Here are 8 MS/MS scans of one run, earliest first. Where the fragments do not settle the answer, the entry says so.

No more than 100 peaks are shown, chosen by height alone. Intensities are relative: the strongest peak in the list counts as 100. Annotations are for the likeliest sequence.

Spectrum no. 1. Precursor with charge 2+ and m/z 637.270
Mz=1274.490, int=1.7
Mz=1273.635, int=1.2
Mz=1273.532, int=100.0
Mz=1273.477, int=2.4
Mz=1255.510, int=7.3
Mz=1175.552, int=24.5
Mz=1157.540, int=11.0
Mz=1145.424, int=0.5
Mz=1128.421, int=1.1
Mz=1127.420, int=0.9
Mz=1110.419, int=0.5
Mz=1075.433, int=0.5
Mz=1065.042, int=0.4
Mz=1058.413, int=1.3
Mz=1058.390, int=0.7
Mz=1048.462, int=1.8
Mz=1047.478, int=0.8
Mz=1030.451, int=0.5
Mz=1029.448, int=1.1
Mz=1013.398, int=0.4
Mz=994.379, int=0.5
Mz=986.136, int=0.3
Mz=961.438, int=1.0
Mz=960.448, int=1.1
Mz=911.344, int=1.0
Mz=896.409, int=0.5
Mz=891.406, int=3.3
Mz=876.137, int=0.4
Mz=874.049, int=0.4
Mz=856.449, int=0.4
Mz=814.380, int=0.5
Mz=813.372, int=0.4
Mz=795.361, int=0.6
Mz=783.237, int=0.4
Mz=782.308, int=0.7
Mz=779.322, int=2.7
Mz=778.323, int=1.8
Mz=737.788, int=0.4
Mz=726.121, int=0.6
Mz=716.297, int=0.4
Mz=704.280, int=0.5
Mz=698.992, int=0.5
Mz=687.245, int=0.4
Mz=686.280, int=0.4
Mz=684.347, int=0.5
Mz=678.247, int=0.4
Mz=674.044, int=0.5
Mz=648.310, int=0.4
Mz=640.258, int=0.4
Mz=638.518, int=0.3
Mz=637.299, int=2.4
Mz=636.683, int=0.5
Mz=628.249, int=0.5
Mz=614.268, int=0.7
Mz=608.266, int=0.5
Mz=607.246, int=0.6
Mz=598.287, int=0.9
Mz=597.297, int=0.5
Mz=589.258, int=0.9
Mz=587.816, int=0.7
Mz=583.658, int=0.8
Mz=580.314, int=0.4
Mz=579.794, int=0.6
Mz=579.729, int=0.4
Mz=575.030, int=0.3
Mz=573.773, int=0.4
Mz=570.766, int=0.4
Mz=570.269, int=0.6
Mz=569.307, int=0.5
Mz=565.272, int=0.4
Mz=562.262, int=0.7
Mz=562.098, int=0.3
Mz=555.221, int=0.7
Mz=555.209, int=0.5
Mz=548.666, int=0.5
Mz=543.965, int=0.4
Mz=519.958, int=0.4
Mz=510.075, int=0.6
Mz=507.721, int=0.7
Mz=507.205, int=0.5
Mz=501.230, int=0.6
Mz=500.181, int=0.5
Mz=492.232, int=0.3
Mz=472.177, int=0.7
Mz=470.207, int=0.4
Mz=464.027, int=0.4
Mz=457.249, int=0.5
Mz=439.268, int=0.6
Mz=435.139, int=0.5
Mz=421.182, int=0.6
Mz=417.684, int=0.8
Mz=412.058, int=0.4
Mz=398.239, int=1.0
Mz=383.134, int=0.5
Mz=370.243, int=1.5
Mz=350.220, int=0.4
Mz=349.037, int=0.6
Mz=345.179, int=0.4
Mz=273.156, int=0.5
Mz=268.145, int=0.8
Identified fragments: y3-H2O (345.179) | b3 (383.134) | b4-H3PO4 (398.239) | y4 (492.232) | b10-H2O++ (555.209) | b6-H3PO4 (569.307) | y5-H2O (589.258) | y5 (607.246) | y6-NH3 (704.280) | y7 (778.323) | b7 (782.308) | b8-H3PO4 (813.372) | y8 (891.406) | b8 (911.344) | b9-H2O (994.379) | b10-H3PO4 (1029.448) | b10-H3PO4 M+1 (1030.451) | y10-H3PO4 (1047.478) | y9 (1058.413) | b10-NH3 (1110.419) | b10 (1127.420) | y10-NH3 (1128.421) | y10 (1145.424) | prec (1273.532)
Best match: KSS[Phospho]LGNDETDK (70%) or KS[Phospho]SLGNDETDK (20%)
The doubt is over which residue is modified.
Source protein: Protein cordon-bleu (COBL, O75128)

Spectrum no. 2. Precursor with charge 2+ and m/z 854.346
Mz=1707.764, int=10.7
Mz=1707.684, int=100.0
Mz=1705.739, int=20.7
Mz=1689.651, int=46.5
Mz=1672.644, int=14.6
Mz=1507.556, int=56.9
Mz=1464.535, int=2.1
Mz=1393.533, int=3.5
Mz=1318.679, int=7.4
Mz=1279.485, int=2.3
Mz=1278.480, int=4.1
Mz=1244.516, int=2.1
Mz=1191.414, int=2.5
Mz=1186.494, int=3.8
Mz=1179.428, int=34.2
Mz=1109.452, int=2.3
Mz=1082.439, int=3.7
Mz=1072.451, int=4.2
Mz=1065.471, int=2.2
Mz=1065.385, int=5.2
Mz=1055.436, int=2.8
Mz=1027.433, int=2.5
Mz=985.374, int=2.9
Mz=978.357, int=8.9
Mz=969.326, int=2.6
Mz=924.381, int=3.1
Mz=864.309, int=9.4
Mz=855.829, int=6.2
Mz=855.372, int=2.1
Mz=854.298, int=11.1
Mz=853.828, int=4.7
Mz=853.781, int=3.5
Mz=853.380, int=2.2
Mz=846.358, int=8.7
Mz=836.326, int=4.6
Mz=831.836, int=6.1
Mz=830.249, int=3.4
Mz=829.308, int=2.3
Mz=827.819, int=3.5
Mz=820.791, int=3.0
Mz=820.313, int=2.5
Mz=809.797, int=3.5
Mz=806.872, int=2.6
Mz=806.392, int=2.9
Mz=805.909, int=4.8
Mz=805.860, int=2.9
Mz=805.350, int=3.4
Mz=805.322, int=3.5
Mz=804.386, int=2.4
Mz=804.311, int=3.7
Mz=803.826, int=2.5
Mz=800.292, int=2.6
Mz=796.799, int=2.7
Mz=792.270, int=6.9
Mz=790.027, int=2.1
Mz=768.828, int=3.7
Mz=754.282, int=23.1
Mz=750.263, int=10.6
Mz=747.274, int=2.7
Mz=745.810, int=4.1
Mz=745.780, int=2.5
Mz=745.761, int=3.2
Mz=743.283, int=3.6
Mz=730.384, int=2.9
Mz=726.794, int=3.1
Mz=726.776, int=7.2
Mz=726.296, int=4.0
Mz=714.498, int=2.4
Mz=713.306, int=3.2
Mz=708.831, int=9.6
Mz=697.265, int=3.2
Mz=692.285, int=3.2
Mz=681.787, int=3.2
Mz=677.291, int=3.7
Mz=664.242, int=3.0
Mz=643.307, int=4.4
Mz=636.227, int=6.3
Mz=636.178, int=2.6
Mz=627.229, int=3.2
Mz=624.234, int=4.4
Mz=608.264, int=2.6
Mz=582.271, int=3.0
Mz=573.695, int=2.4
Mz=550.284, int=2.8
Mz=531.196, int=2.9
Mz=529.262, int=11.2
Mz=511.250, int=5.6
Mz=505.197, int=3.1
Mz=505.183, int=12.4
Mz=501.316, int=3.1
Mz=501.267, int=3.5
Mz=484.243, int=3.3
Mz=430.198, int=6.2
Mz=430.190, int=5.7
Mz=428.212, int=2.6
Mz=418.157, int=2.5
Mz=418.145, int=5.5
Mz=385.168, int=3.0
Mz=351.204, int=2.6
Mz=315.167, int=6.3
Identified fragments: b3 (315.167) | y2 (418.145) | int(VNDV) (428.212) | b4 (430.190) | a5 (501.267) | y3 (505.183) | b5-H2O (511.250) | b5 (529.262) | y4 (636.227) | b6 (643.307) | y11++ (697.265) | b7-NH3 (713.306) | y12-NH3++ (745.780) | y5 (750.263) | y12++ (754.282) | y13++ (803.826) | prec-H3PO4++ (805.350) | y6 (864.309) | y7 (978.357) | b10-NH3 (1055.436) | y8 (1065.385) | b10 (1072.451) | y9 (1179.428) | b11-NH3 (1186.494) | y10 (1278.480) | y10 M+1 (1279.485) | y11 (1393.533) | y12 (1507.556) | prec (1707.684)
Best match: TVNDVNSNNNMSY[Phospho]R (99%)
Source protein: Activating transcription factor 7-interacting protein 1 (ATF7IP, Q6VMQ6)

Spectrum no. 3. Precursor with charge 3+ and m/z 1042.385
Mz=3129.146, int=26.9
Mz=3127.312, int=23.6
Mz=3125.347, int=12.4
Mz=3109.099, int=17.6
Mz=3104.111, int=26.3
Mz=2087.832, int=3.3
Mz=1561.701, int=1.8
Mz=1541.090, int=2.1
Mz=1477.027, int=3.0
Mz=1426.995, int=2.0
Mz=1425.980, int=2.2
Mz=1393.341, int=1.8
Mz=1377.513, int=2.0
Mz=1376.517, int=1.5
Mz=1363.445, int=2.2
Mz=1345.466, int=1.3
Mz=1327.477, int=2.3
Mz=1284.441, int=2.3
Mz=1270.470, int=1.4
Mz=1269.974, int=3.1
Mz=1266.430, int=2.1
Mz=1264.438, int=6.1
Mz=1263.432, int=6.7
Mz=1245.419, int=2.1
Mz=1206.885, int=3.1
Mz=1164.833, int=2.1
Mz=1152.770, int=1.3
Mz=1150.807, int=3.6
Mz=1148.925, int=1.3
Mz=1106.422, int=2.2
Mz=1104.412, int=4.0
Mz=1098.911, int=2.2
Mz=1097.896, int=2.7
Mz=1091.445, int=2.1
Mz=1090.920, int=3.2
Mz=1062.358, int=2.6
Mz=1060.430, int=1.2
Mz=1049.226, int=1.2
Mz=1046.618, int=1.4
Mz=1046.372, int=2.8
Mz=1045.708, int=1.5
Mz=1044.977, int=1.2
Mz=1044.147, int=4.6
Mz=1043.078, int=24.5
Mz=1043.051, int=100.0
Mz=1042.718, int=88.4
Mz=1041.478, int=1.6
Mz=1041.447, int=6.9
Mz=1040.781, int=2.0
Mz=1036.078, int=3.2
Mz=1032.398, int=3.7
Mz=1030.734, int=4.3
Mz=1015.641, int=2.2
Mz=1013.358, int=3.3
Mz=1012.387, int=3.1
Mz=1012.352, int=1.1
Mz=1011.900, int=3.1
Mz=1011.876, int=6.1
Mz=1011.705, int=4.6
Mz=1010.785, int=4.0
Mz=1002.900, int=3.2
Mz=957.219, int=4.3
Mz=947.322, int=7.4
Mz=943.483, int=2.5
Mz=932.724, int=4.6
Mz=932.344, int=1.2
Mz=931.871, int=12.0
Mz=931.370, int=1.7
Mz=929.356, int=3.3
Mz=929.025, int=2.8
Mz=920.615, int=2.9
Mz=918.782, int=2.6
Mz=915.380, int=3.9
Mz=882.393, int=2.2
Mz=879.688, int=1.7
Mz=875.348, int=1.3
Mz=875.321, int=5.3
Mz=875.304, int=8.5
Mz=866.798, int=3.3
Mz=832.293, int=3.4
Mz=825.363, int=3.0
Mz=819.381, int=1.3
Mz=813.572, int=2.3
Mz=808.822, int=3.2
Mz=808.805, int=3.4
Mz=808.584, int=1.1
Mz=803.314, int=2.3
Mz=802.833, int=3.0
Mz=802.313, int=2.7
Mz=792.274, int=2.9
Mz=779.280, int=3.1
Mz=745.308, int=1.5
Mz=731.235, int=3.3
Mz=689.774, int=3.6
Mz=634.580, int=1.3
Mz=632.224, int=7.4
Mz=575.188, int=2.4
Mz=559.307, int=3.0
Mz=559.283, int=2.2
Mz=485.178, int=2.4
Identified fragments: y5 (559.283) | y10++ (632.224) | y12++ (745.308) | y6 (802.313) | y6 M+1 (803.314) | b8 (832.293) | b16-NH3++ (866.798) | b16++ (875.304) | y7 (931.370) | b17++ (931.871) | b9 (947.322) | b18++ (1011.876) | y17++ (1032.398) | y8 (1046.372) | b10 (1062.358) | b20++ (1097.896) | y10-H2O (1245.419) | y10 (1263.432) | y10 M+1 (1264.438) | y11 (1376.517) | y11 M+1 (1377.513)
Best match: DKDDDGGEDDDANC[Carbamidomethyl]NLIC[Carbamidomethyl]GDEY[Phospho]GPETR (90%)
Source protein: ATP-dependent RNA helicase A (DHX9, Q08211)

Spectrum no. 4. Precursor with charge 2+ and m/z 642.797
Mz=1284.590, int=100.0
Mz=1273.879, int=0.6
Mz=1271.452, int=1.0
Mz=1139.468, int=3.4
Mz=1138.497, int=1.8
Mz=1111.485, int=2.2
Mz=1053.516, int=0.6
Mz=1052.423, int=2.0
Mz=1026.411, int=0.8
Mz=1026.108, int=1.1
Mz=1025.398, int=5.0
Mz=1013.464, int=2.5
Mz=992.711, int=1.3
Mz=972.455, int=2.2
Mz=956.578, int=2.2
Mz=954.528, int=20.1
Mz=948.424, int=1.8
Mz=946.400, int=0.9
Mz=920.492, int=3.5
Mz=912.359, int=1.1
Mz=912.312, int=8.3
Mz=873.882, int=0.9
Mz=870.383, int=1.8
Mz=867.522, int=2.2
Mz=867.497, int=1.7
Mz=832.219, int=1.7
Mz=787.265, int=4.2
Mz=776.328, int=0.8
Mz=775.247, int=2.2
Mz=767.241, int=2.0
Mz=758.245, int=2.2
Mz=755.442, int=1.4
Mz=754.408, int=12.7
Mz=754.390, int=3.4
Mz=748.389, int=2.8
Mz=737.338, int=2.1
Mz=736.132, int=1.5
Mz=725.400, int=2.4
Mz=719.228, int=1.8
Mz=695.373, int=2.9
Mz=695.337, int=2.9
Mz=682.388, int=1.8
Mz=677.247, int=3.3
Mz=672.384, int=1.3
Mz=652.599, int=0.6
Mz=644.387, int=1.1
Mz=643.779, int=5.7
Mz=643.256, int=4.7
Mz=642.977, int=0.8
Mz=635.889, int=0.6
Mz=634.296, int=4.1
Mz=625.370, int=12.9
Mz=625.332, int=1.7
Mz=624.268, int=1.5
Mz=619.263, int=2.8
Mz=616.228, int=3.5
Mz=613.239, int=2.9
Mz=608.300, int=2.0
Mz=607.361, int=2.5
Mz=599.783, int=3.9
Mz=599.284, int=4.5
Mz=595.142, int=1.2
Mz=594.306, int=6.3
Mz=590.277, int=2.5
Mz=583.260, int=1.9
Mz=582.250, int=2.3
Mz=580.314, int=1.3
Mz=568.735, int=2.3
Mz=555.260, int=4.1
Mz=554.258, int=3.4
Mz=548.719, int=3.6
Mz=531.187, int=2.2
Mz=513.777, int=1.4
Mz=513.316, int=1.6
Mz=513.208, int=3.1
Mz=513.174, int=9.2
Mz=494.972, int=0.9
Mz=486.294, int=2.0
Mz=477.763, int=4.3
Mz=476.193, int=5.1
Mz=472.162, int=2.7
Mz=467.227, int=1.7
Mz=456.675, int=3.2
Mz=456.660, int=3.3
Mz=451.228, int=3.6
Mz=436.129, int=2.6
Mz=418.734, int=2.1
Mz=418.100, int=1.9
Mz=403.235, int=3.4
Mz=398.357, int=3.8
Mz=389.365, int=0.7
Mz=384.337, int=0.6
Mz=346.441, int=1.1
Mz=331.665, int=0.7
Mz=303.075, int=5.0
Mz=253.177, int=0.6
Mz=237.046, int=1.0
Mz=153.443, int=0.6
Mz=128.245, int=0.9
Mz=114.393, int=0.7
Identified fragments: a2 (303.075) | b3 (418.100) | b7++ (456.660) | y8++ (477.763) | b4-H2O (513.174) | b8++ (513.208) | b4 (531.187) | y9-H2O++ (590.277) | y9++ (599.284) | y9++ M+1 (599.783) | y5-H2O (607.361) | y5 (625.370) | prec-NH3++ (634.296) | y6 (754.408) | b6 (775.247) | y7 (867.497) | b7 (912.312) | y8 (954.528) | b8 (1025.398) | b9 (1138.497) | prec (1284.590)
Best match: SY[Phospho]SIEDHIIK (99%)
Source protein: Transcription factor E2F8 (E2F8, A0AVK6)

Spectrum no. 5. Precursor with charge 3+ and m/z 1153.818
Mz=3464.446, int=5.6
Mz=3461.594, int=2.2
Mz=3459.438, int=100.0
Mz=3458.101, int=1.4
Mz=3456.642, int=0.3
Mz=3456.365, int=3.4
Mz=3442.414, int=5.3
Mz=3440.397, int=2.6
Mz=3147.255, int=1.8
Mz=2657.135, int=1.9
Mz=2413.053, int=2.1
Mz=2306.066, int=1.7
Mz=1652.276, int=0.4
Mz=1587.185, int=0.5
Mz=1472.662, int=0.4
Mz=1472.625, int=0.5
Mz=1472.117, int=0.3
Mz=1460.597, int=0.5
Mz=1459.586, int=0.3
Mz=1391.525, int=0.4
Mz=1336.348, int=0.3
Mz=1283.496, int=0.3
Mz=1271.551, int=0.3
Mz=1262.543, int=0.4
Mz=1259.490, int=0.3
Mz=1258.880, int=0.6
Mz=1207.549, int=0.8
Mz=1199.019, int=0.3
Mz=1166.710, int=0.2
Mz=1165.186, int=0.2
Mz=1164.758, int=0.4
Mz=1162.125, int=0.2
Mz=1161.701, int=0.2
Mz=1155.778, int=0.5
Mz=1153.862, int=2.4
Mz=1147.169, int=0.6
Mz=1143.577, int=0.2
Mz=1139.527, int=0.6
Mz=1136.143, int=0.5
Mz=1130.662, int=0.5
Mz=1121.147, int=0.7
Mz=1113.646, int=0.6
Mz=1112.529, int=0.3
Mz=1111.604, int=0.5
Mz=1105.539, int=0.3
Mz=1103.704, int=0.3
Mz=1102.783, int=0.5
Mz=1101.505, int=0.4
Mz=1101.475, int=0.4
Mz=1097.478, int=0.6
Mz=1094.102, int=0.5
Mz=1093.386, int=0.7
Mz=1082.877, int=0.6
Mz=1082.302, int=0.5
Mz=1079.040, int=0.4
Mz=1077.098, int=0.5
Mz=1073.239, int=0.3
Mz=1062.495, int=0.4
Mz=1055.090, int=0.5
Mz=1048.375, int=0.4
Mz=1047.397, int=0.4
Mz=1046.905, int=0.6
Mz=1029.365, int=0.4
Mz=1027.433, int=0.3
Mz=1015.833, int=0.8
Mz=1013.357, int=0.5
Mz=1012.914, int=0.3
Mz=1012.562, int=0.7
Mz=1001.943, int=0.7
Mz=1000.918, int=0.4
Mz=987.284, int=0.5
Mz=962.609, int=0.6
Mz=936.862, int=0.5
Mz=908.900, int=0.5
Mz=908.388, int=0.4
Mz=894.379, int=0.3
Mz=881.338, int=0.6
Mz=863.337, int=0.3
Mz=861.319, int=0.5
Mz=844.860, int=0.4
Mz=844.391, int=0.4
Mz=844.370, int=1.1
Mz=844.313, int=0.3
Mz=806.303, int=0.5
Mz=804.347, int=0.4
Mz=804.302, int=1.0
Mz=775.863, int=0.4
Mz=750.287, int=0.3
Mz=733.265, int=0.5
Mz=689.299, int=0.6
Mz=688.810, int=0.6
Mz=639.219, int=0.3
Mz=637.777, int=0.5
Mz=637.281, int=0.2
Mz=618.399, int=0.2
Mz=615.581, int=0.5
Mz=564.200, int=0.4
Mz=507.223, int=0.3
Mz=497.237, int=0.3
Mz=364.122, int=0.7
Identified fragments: y9++ (637.281) | b7 (733.265) | b8 (804.302) | y13++ (844.370) | b9 (861.319) | y14++ (908.388) | y16++ (1000.918) | b11-H2O (1029.365) | prec-H3PO4+++ (1121.147) | b13 (1259.490) | y21-H2O++ (1262.543) | y21++ (1271.551) | b15 (1459.586) | y26++ (1472.117) | y26++ M+1 (1472.625) | y20 (2413.053) | prec (3459.438)
Best match: DGDTQTDAGGEPDSLGQQPTDTPY[Phospho]EWDLDKK (25%) or DGDTQTDAGGEPDSLGQQPTDT[Phospho]PYEWDLDKK (25%) or DGDTQTDAGGEPDSLGQQPT[Phospho]DTPYEWDLDKK (5%)
The doubt is over which residue is modified.

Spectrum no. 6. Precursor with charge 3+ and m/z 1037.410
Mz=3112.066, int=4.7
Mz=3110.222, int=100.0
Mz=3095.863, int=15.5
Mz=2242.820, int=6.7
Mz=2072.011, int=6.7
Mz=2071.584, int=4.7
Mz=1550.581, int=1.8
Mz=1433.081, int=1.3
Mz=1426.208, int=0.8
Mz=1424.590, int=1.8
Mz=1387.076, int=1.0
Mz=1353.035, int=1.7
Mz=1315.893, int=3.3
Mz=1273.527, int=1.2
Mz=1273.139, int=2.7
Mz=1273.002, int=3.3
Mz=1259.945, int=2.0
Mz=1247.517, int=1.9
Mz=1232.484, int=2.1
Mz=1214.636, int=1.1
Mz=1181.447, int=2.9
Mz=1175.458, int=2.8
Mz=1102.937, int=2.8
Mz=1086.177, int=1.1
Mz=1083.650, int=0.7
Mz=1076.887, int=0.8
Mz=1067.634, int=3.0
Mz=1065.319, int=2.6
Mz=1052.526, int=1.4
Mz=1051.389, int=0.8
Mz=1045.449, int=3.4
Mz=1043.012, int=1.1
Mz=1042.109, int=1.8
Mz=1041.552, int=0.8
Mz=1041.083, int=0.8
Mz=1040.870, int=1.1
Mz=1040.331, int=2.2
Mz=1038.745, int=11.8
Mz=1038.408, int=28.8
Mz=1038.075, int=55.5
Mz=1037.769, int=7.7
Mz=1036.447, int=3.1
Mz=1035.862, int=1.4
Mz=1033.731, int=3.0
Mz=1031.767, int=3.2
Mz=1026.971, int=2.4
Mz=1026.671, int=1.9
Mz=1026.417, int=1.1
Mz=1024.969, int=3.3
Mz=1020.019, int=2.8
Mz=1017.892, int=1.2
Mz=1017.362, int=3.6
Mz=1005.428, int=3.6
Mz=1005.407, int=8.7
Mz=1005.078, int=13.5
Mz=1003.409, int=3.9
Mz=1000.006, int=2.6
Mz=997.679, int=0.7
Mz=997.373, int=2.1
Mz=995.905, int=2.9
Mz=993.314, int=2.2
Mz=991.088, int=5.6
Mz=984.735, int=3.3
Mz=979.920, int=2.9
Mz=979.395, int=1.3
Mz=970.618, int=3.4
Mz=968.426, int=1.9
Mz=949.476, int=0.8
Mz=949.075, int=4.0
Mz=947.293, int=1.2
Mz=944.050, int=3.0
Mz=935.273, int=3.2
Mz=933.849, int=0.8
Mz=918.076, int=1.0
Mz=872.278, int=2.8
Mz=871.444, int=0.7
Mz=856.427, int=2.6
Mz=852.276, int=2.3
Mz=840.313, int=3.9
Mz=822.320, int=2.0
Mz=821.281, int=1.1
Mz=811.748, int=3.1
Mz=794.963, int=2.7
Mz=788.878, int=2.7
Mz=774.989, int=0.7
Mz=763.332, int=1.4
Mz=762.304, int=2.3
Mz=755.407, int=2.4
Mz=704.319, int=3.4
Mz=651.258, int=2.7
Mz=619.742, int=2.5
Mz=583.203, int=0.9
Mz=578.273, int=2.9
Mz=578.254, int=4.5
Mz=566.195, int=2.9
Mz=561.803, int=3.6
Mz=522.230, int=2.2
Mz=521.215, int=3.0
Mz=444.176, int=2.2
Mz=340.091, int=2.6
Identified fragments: b3 (340.091) | y5 (521.215) | b5 (566.195) | b7 (762.304) | b20++ (1181.447) | y22++ (1273.002) | b23++ (1353.035) | prec (3110.222)
Best match: SAT[Phospho]PEPVTDNRDVEDMELS[Phospho]DVEDDGSK (35%) or S[Phospho]ATPEPVTDNRDVEDMELS[Phospho]DVEDDGSK (20%)
The doubt is over which residue is modified.

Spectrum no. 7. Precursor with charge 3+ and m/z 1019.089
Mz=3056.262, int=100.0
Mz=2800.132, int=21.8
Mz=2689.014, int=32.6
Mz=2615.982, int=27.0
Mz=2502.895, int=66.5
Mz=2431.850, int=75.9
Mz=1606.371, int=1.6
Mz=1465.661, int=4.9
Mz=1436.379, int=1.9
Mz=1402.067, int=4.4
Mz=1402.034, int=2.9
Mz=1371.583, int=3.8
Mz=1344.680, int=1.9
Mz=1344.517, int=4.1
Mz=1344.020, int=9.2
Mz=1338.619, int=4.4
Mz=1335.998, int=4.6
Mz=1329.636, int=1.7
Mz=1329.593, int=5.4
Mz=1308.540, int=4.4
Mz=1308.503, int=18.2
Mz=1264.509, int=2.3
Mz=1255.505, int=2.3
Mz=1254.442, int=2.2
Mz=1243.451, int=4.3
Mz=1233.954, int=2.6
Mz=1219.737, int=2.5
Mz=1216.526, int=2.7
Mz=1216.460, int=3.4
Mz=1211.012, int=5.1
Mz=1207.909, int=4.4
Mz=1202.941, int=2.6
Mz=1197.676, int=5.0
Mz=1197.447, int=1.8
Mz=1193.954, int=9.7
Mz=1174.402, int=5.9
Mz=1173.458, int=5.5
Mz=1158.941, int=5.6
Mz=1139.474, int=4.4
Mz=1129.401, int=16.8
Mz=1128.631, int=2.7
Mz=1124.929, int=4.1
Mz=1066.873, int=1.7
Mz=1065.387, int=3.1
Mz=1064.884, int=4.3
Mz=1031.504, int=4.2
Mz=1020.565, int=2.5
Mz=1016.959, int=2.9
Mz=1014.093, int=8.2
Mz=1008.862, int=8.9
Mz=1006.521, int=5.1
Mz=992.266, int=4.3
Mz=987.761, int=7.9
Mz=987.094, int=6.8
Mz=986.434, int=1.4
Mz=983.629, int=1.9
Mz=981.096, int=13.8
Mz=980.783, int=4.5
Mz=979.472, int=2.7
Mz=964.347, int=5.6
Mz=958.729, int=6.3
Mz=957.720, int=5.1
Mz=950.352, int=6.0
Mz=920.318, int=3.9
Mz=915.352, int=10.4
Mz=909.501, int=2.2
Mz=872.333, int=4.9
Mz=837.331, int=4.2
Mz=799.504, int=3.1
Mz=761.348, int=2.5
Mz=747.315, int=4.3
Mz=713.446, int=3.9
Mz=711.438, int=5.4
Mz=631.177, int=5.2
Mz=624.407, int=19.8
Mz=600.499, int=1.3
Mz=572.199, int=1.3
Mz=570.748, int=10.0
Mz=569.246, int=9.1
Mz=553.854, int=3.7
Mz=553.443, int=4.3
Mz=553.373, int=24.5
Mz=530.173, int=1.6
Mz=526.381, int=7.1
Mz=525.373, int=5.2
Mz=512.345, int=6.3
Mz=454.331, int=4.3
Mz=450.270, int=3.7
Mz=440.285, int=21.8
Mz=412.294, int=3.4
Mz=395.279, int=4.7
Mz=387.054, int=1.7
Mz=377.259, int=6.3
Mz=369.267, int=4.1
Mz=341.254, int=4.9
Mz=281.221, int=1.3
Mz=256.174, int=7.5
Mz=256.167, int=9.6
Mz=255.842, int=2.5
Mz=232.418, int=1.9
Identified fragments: b3 (256.167) | a5 (412.294) | b5 (440.285) | a6 (525.373) | b6 (553.373) | y9++ (569.246) | b7 (624.407) | b8 (711.438) | y13++ (837.331) | b10-H2O (909.501) | y15-H3PO4++ (915.352) | y25+++ (957.720) | y15++ (964.347) | prec-H3PO4+++ (986.434) | y17++ (1064.884) | y17++ M+1 (1065.387) | y18++ (1129.401) | y21-H3PO4++ (1202.941) | y20-NH3++ (1207.909) | y21-NH3++ (1243.451) | y22++ (1308.503) | y23++ (1344.020) | y23++ M+1 (1344.517) | b15-H3PO4 (1465.661) | y20 (2431.850) | y21 (2502.895) | y22 (2615.982) | y24 (2800.132)
Best match: LAALALASSENSSS[Phospho]T[Phospho]PEEC[Carbamidomethyl]EEMSEKPK (35%) or LAALALASSENSS[Phospho]ST[Phospho]PEEC[Carbamidomethyl]EEMSEKPK (25%) or LAALALASSENSSS[Phospho]TPEEC[Carbamidomethyl]EEMS[Phospho]EKPK (15%) or LAALALASSENSS[Phospho]STPEEC[Carbamidomethyl]EEMS[Phospho]EKPK (10%)
The doubt is over which residue is modified.
Source protein: Nucleolar protein 56 (NOP56, O00567)

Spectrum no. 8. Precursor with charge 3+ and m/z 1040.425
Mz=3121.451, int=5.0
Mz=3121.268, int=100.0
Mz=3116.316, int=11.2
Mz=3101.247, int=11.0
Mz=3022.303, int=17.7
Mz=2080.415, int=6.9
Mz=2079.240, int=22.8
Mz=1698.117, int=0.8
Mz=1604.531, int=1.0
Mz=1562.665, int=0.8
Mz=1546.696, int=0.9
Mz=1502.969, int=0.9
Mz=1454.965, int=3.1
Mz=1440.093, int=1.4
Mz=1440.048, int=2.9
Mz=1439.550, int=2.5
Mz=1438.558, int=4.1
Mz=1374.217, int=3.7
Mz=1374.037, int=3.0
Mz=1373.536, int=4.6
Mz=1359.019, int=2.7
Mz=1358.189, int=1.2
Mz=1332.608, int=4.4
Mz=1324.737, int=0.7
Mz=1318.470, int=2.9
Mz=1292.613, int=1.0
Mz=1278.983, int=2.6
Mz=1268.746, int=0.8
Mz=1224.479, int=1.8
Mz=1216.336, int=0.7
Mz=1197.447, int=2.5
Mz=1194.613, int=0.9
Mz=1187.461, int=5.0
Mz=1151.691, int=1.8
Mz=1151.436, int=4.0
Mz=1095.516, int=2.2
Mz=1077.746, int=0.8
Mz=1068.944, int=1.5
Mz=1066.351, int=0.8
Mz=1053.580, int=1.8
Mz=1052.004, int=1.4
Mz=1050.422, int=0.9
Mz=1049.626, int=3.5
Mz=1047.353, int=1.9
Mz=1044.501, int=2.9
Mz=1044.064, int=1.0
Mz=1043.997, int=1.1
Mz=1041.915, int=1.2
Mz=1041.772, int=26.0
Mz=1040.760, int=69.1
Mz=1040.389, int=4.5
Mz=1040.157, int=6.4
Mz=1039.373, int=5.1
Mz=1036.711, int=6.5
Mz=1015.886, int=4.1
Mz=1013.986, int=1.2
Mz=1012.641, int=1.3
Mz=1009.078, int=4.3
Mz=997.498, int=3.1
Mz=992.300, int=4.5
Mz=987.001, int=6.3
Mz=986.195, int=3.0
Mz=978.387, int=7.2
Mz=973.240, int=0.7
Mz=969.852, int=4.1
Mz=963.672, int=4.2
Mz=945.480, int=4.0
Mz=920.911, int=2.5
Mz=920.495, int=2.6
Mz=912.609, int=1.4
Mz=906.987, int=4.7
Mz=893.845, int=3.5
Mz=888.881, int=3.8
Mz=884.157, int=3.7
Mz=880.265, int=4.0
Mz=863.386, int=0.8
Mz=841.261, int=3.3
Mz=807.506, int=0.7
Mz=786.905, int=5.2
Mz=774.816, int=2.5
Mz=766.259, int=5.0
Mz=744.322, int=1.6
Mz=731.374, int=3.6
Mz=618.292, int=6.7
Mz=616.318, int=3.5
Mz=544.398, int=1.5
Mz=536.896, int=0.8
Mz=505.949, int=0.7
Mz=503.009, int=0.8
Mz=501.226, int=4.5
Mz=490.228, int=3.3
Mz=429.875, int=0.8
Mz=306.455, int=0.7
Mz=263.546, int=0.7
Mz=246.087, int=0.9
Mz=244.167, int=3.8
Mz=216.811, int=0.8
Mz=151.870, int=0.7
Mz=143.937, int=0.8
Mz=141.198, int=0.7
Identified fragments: y2 (244.167) | y4 (490.228) | y5 (618.292) | y6 (731.374) | b16++ (969.852) | b8-H2O (978.387) | b9-H3PO4 (997.498) | b19++ (1151.436) | b24++ (1438.558)
Best match: LEDS[Phospho]EVRSVASNQS[Phospho]EM[Oxidation]EFSSLQDMPK (20%) or LEDS[Phospho]EVRSVASNQSEM[Oxidation]EFS[Phospho]SLQDMPK (15%) or LEDS[Phospho]EVRSVAS[Phospho]NQSEM[Oxidation]EFSSLQDMPK (10%) or LEDSEVRS[Phospho]VASNQS[Phospho]EM[Oxidation]EFSSLQDMPK (10%)
The doubt is over which residue is modified.

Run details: Derived from Homo sapiens. Conditions of this sample: strain: HEK293T; material: cell lysate; extract: TiO2 phosphopeptide enrichment. Proteins were cut into peptides with trypsin.